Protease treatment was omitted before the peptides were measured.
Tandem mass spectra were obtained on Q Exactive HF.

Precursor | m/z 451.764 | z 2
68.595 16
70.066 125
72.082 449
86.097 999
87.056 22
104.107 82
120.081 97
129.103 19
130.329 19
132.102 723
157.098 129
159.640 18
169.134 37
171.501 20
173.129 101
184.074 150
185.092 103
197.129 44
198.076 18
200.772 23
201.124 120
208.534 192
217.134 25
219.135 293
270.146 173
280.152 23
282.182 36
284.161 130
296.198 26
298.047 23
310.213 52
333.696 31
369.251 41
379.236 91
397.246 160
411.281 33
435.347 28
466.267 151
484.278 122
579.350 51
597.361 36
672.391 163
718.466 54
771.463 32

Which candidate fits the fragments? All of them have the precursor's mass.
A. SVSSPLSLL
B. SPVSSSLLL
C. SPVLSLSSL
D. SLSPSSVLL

C: SPVLSLSSL. In terms of matched b and y ions, the counts are 1 for A, 3 for B, 7 for C and 2 for D.

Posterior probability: 99%
Fragment matches:
86.097 immonium L/I
132.102 y1+
72.082 immonium V
219.135 y2+
397.246 b4+
466.267 b5-H2O+
284.161 b3+
157.098 a2+
70.066 immonium P
484.278 b5+
201.124 y2-H2O+
185.092 b2+
379.236 b4-H2O+
310.213 PVL internal
579.350 b6-H2O+
197.129 PV internal
369.251 a4+
169.134 PV-CO internal
597.361 b6+